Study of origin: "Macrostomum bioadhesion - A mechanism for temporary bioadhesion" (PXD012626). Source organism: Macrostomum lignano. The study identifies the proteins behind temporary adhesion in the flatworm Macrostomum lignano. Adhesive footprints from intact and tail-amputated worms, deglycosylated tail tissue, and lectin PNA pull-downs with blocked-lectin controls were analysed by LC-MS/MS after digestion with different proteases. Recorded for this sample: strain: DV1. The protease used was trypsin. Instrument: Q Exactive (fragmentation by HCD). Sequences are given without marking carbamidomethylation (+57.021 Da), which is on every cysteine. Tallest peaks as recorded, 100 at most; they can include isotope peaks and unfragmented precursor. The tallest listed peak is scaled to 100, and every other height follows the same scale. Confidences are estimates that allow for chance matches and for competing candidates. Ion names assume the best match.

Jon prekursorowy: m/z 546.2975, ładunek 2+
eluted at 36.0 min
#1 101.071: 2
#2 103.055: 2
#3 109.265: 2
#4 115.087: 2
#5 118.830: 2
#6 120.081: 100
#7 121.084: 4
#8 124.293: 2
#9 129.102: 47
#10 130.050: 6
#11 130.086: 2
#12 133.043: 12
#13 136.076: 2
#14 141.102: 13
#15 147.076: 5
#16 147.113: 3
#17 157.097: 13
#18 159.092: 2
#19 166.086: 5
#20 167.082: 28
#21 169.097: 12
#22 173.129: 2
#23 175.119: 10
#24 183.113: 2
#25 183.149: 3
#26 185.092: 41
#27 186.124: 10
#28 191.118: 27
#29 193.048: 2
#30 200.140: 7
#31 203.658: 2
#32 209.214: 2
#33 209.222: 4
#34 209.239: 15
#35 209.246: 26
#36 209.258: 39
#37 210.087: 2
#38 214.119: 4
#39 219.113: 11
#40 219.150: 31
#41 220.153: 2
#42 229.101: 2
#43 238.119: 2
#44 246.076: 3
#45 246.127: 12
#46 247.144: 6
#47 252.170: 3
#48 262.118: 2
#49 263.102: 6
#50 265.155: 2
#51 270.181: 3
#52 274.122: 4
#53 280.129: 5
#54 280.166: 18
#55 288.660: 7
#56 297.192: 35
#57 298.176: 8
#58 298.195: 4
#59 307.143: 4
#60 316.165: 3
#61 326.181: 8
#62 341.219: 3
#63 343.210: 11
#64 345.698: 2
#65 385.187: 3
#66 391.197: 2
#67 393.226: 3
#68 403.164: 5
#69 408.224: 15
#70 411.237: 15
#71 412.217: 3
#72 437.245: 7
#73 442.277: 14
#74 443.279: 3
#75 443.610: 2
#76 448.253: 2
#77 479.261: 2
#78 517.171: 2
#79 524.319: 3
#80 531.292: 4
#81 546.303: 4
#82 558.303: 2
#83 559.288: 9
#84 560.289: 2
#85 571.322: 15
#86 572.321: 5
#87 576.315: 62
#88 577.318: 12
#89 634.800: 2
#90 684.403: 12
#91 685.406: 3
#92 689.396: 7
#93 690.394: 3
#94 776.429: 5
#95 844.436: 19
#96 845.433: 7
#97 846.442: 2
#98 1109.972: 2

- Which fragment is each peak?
  * 120.081 = imm. F
* 576.315 = y5
* 297.192 = PAK internal
* 191.118 = a2
* 280.166 = PSI-H2O internal
* 408.224 = y3
* 411.237 = PAKN internal
* 577.318 = y5 13C
* 219.113 = b2
* 559.288 = y5-NH3
* 298.176 = PSI internal
* 288.660 = y5 2+
* 689.396 = y6
* 437.245 = y8 2+
* 263.102 = y2-NH3
* 280.129 = y2
* 776.429 = y7
* 166.086 = y1
* 298.195 = PAK internal 13C
* 121.084 = imm. F 13C
* 316.165 = b3
* 385.187 = b4-H2O
* 690.394 = y6 13C
* 391.197 = y3-NH3
* 479.261 = y4
* 560.289 = y5-NH3 13C
* 262.118 = y2-H2O

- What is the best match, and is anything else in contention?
  1) FAPSIPAKNF | near certain